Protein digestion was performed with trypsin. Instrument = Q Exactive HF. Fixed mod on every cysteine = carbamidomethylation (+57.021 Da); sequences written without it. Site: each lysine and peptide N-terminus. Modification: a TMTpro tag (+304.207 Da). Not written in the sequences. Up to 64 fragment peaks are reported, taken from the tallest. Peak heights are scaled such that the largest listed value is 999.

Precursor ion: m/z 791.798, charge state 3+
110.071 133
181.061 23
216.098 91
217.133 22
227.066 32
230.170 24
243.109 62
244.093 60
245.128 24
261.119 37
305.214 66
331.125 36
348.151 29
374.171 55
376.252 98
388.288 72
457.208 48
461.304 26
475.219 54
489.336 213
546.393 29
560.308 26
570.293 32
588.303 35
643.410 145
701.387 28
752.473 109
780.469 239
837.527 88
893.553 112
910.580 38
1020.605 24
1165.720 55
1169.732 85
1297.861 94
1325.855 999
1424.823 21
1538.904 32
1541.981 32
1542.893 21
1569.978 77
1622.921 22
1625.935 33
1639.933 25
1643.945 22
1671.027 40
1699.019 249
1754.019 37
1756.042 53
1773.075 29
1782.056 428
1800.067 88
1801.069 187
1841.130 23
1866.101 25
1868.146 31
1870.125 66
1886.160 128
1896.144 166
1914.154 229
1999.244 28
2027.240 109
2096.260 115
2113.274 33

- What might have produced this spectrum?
  1. ALPGHLKPFETLLSQN (0.99)

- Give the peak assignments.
  261.119 [y2], 348.151 [y3], 376.252 [b1], 489.336 [b2], 643.410 [b4], 780.469 [b5], 893.553 [b6], 1325.855 [b7], 1569.978 [b9], 1699.019 [b10], 1800.067 [b11], 2113.274 [b14], 243.109 [y2-H2O], 244.093 [y2-NH3], 331.125 [y3-NH3], 1782.056 [b11-H2O], 752.473 [a5], 1297.861 [a7], 1541.981 [a9], 1671.027 [a10], 216.098 [SQ internal], 217.133 [PF-CO internal], 245.128 [PF internal], 374.171 [PFE internal], 475.219 [PFET internal], 546.393 [LK internal], 588.303 [PFETL internal], 701.387 [PFETLL internal], 837.527 [PGHLK internal], 110.071 [H immonium], 305.214 [tag ion], 1801.069 [b11 13C]